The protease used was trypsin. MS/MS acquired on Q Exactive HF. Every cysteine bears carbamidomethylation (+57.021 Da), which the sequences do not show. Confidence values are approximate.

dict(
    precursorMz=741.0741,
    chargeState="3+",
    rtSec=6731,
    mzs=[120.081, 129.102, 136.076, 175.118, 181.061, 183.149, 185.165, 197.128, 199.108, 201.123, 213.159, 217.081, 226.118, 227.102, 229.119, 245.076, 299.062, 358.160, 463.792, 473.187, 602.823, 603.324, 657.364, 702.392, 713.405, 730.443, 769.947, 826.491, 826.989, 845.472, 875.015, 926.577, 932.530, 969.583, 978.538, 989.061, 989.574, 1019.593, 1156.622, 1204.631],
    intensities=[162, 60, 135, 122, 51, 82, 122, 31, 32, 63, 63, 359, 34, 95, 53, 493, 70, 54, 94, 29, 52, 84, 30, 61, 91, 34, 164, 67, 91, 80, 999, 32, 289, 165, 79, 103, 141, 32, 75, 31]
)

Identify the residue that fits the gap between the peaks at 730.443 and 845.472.
The spacing of 115.029 matches aspartate (D), whose residue mass is 115.027.

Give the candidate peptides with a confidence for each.
DEIDPILLRPVDDLELTVR
P(correct): 0.99

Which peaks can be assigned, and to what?
ion	m/z
y1	175.118
int. PV	197.128
int. TV	201.123
a2	217.081
int. ID	229.119
b2	245.076
b3	358.160
b4	473.187
y12++	713.405
y6	730.443
y13++	769.947
y14++	826.491
y14++ M+1	826.989
y7	845.472
y15++	875.015
y16++	932.530
y10	1156.622

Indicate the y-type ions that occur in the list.
y1, y6, y7, y10, y12, y13, y14, y15 and y16.